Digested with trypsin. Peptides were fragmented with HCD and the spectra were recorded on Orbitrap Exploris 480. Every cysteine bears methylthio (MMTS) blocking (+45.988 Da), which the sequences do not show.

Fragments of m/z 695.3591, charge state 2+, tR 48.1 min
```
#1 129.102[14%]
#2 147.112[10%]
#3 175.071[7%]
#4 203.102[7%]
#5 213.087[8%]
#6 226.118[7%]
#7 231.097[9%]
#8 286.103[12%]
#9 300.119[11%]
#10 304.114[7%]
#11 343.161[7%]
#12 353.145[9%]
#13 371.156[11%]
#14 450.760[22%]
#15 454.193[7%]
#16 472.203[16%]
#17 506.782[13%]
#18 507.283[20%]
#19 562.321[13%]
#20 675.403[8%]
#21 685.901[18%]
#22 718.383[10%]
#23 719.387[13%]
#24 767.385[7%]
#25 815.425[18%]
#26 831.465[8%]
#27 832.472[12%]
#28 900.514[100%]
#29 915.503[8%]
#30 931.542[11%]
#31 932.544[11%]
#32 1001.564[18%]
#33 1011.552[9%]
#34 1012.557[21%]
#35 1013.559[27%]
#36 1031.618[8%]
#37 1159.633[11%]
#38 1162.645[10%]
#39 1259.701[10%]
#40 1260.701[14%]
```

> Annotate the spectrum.
147.112: y1
562.321: y5
675.403: y6
900.514: y8
450.760: y8++
1001.564: y9
1159.633: y11
231.097: b2
129.102: y1-H2O
213.087: b2-H2O
300.119: b3-H2O
371.156: b4-H2O
472.203: b5-H2O
203.102: a2
226.118: internal-PQ

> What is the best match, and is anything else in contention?
1. ETSATPQISNLTK, very likely, 90%

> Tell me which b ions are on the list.
b2.

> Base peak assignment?
The ion at m/z 900.514 is y8, corresponding to the last 8 residues (PQISNLTK), charge 1+.

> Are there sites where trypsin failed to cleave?
None.